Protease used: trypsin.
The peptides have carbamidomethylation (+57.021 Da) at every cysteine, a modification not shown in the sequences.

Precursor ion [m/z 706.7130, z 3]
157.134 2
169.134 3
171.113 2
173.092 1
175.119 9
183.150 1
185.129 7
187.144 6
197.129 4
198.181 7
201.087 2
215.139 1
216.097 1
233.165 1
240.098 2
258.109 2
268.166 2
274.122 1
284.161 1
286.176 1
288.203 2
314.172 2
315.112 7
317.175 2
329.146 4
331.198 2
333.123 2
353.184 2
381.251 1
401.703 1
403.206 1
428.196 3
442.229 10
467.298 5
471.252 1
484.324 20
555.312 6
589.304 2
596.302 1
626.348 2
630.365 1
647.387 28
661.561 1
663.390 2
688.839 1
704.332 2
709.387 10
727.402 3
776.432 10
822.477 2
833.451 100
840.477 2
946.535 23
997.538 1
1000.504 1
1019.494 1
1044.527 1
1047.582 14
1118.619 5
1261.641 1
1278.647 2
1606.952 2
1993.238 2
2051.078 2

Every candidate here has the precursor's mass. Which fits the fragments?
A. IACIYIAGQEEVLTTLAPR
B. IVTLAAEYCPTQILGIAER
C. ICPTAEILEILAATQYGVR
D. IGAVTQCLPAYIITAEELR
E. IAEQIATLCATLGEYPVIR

Option: E; peptide: IAEQIATLCATLGEYPVIR. Matched b and y fragment ions: 2 for A, 1 for B, 2 for C, 3 for D and 18 for E.

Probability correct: 99%
Marked peaks: 833.451 = y7, 647.387 = y5, 946.535 = y8, 484.324 = y4, 1047.582 = y9, 709.387 = b7-H2O, 442.229 = b4, 776.432 = y6, 175.119 = y1, 315.112 = CAT-H2O internal, 185.129 = b2, 555.312 = b5, 187.144 = TL-CO internal, 1118.619 = y10, 467.298 = y4-NH3, 329.146 = AEQ internal, 197.129 = PV internal, 169.134 = PV-CO internal, 727.402 = b7, 157.134 = a2, 1278.647 = y11, 840.477 = b8, 288.203 = y2, 314.172 = b3, 258.109 = EQ internal, 171.113 = LG internal, 201.087 = AE internal, 822.477 = b8-H2O, 333.123 = CAT internal, 240.098 = EQ-H2O internal, 626.348 = b6, 215.139 = TL internal, 173.092 = AT internal, 1000.504 = b9, 630.365 = y5-NH3, 274.122 = LC internal, 286.176 = a3